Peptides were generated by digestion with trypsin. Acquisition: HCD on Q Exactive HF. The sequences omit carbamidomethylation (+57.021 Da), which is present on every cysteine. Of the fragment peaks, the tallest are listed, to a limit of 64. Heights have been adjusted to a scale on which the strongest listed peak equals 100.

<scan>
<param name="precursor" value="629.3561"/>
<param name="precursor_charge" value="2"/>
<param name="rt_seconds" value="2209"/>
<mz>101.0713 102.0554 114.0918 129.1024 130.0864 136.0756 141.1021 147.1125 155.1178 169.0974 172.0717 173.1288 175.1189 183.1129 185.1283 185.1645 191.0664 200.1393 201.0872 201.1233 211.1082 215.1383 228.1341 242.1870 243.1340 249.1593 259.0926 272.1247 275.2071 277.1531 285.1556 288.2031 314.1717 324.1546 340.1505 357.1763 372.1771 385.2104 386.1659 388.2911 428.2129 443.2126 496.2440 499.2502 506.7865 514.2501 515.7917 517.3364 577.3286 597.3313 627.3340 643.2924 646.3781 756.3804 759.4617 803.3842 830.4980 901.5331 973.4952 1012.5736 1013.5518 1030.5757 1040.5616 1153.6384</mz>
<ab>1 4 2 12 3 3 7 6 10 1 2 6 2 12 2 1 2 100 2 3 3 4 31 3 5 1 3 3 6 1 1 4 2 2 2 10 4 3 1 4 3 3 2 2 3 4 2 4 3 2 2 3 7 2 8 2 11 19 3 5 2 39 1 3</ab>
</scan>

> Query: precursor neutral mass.
That works out to 1256.698 Da: (m/z − 1.00728) × 2.

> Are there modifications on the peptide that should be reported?
No modification to report.

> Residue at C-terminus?
K = lysine.

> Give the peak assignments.
147.1125  y(1) +K
275.2071  y(2) +K
388.2911  y(3) +L
517.3364  y(4) +E
646.3781  y(5) +E
759.4617  y(6) +I
830.4980  y(7) +A
901.5331  y(8) +A
1030.5757  y(9) +E
515.7917  y(9)^2
228.1341  b(2) +NI
357.1763  b(3) +E
428.2129  b(4) +A
499.2502  b(5) +A
129.1024  y(1)-18
130.0864  y(1)-17
1012.5736  y(9)-18
1013.5518  y(9)-17
506.7865  y(9)-18^2
211.1082  b(2)-17
340.1505  b(3)-17
200.1393  a(2)
185.1283  internal AI
201.0872  internal EA
215.1383  internal IE-28
242.1870  internal LK
243.1340  internal IE
259.0926  internal EE
272.1247  internal EAA
314.1717  internal IEA
372.1771  internal IEE
385.2104  internal IEAA
443.2126  internal AIEE
102.0554  imm(E)

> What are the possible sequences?
NIEAAIEELKK
Match confidence: 99%
Alternative assignments: -

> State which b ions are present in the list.
b2, b3, b4 and b5.